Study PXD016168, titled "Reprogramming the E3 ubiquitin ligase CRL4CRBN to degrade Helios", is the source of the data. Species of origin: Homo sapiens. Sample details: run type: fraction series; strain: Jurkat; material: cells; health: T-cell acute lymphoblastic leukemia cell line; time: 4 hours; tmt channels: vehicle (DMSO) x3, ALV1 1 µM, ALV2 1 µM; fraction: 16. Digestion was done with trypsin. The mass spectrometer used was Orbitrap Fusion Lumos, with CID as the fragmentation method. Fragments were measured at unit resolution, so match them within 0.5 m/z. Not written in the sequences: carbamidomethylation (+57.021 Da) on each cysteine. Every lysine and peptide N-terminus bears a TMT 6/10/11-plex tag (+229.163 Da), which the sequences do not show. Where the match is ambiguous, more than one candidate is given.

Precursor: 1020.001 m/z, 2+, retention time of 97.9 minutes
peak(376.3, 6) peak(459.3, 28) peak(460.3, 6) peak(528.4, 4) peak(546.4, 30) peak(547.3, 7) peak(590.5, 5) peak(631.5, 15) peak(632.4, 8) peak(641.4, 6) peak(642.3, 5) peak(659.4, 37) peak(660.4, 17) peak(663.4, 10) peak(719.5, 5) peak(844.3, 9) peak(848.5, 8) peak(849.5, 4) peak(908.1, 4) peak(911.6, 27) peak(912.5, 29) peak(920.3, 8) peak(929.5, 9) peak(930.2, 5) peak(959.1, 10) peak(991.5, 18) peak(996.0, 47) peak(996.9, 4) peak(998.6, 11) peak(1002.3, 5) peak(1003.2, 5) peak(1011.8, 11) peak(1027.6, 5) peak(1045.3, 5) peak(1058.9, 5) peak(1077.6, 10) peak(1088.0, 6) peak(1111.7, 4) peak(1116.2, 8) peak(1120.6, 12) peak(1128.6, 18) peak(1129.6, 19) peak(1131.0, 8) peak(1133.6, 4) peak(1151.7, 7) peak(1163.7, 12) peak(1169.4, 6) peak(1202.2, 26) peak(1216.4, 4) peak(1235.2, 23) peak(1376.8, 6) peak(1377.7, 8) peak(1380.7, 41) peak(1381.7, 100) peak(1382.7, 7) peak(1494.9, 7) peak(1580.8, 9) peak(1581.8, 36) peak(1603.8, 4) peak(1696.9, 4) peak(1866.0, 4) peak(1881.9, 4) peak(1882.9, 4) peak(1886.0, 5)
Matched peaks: 459.3: b(2)+, 460.3: b(2)+ isotope, 528.4: b(3)-H2O+, 546.4: b(3)+, 547.3: b(3)+ isotope, 631.5: a(4)+, 641.4: b(4)-H2O+, 659.4: b(4)+, 660.4: b(4)+ isotope, 663.4: y(5)+, 848.5: y(14)++, 911.6: y(7)+, 1111.7: b(8)-NH3+, 1128.6: b(8)+, 1376.8: b(10)+, 1380.7: y(11)+, 1580.8: y(13)+
Plausible peptides:
1) NDSIPQEDFTPEVYR (confidence 99%)
Modifications: only the fixed ones | Formula: C87[13C]4H136N21[15N]O31 | Calculated monoisotopic mass: 2037.9846 Da | Explained intensity: 33% | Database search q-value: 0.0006 | Protein match: 1-phosphatidylinositol 4,5-bisphosphate phosphodiesterase beta-1 (PLCB1, Q9NQ66) | Position in protein: 199-213 | Protein's organism: Homo sapiens | Neutral mass: 2037.987 Da